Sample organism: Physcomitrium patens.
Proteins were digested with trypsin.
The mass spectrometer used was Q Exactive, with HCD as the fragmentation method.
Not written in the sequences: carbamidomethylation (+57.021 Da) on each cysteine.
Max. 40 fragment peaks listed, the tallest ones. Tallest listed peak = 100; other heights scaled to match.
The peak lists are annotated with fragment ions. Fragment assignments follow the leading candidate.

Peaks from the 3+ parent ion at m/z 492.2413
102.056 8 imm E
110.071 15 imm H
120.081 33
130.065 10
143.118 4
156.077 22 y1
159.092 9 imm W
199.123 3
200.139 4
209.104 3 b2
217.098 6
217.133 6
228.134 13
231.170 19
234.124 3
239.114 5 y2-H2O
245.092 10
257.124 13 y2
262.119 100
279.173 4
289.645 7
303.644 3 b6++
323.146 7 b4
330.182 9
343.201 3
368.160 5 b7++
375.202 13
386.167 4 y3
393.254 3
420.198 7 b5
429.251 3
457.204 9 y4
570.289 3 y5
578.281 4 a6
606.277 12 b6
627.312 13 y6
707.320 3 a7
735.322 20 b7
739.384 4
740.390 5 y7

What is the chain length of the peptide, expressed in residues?
Residues: 14.

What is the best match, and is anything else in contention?
HAGGPWELGLAETH
Chance of being right: 0.99
Close rivals: none in contention

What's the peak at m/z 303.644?
m/z 303.644 corresponds to b6++, i.e. the first 6 residues (HAGGPW), charge 2+.